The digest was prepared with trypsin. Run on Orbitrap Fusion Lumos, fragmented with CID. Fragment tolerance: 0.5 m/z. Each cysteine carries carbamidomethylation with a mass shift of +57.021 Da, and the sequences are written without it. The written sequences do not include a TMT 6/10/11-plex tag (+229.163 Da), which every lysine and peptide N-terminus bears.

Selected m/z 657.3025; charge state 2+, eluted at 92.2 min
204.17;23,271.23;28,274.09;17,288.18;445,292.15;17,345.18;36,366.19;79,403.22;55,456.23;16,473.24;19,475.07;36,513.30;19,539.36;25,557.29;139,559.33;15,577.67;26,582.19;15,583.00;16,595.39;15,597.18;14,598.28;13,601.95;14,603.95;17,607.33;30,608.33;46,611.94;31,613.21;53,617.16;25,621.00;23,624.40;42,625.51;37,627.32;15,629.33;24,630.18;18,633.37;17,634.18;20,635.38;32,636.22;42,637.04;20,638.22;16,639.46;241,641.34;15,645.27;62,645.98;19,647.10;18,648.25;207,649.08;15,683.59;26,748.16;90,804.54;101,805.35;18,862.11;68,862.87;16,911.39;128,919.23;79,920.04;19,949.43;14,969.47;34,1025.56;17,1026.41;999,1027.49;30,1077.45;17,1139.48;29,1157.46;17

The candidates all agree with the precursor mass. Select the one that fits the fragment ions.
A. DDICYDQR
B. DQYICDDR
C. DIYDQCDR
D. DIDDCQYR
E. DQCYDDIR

E, peptide DQCYDDIR. Ion types: b and y; matched: 3 for A, 5 for B, 4 for C, 3 for D and 9 for E.

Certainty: 98%
Assignments:
ion	m/z
y2-NH3	271.23
y2	288.18
b1	345.18
y3	403.22
prec-H2O 2+	648.25
b5	911.39
y7	969.47
b6	1026.41
b6 isotope	1027.49
b7	1139.48